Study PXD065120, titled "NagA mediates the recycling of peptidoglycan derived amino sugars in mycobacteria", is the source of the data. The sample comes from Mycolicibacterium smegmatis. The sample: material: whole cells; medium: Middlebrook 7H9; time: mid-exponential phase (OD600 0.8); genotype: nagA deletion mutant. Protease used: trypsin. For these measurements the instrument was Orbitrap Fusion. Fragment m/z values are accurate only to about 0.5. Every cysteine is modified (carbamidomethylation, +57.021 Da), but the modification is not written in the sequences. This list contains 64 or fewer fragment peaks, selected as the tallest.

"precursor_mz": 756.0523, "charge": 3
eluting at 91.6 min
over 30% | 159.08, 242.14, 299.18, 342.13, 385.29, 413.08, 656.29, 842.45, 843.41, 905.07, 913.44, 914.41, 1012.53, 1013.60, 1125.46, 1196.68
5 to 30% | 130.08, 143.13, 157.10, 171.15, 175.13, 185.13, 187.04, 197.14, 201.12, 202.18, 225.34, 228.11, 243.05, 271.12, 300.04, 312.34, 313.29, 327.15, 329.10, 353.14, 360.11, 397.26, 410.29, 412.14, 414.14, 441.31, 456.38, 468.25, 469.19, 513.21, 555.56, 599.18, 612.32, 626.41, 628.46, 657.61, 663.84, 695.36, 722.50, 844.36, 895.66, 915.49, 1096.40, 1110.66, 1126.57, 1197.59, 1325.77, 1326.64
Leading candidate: ASNSVGLGALAEALVAGEGHTEGR (90%)
Modifications: none; Elemental formula: C94H156N30O35; Calculated monoisotopic mass: 2265.1349 Da; Mass error: +0.1 ppm; Matched intensity: 44%; Bond coverage: 9 of 23; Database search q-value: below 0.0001; Residues whose order the peaks leave open: A1-S2, N3-S4, V5-E12, G17-E18, G19-G23
Peaks accounted for: y1-18 157.10, b2 159.08, y1 175.13, b4-18 342.13, b4 360.11, b5-18 441.31, y5 or y12^2 599.18, b7-17 612.32, y6 656.29, y8 842.45, y19-18^2 895.66, y9 913.44, y9 iso1 914.41, y10 1012.53, y10 iso1 1013.60, y11 1125.46, y11 iso1 1126.57, y12 1196.68, y12 iso1 1197.59, y13 or a15 1325.77